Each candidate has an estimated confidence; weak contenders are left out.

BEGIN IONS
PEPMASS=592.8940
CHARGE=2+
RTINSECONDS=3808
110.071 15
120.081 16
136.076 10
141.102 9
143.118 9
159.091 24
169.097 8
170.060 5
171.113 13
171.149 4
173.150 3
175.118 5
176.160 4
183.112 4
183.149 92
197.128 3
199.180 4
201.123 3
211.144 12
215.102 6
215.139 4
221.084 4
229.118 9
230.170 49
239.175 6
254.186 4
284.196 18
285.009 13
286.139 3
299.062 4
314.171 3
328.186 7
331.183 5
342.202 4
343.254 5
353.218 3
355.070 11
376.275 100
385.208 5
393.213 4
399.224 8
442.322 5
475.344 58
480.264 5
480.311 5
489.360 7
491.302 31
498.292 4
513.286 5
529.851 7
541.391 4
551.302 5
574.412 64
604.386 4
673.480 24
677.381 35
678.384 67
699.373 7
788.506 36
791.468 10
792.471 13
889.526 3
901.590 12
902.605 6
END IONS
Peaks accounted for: a2 (143.118); b2 (171.113); intact tag (230.170); b3 (284.196); internal-DVV (314.171); internal-LDV (328.186); internal-ILD (342.202); y1 (376.275); internal-GILD (399.224); y2 (475.344); y3 (574.412); y4 (673.480); y5 (788.506); y6 (901.590)
Candidates, best first: {"LGILDVVVK(tmt)": 0.99}
Molecular formula: C53[13C]4H102N11[15N]O14; Calculated mass: 1183.7743 Da; Precursor mass error: -0.7 ppm; Explained intensity: 43%; Backbone bonds with an ion: 7 of 8; From protein: Peroxisomal bifunctional enzyme (Ehhadh, Q9DBM2); Location: 164-172; Taxon: Mus musculus

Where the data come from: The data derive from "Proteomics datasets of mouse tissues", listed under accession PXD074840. Sampled organism(s): Mus musculus. The sample: strain: C57BL/6N; sex: male and female mixed in TMT set. The digesting enzyme was trypsin. Fragmentation by HCD; spectra measured on Orbitrap Exploris 240.